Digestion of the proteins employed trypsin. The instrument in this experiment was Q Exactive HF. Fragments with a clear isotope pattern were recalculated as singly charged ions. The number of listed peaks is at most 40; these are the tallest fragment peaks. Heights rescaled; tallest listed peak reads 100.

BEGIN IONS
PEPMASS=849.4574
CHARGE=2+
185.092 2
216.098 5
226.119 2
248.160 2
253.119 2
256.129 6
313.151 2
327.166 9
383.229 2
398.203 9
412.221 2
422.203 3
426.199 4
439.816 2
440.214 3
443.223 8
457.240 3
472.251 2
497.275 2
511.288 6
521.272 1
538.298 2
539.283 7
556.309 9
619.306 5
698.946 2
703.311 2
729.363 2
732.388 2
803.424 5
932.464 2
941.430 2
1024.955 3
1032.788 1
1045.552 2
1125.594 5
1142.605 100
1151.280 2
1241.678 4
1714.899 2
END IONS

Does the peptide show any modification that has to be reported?
No, nothing to report.

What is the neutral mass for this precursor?
1696.900 Da, from (m/z − 1.00728) × 2.

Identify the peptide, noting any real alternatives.
IGATNVPLEAINEQTK
Certainty: 0.99

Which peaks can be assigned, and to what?
int. TN (216.098); y(2) (248.160); int. TNVP (412.221); b(5)-NH3 (440.214); b(5) (457.240); b(6)-H2O (538.298); b(6)-NH3 (539.283); b(6) (556.309); y(5) (619.306); y(6) (732.388); y(7) (803.424); y(8) (932.464); y(9) (1045.552); y(10) (1142.605); y(11) (1241.678)

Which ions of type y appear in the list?
y2, y5, y6, y7, y8, y9, y10 and y11.

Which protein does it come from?
Eukaryotic translation initiation factor 5B (Eif5b, Q05D44), residues 664 to 679.

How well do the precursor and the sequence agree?
The theoretical m/z is 849.4571, which gives an error of +0.4 ppm.

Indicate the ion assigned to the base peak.
m/z 1142.605 = y(10); the last 10 residues (PLEAINEQTK), charge 1+.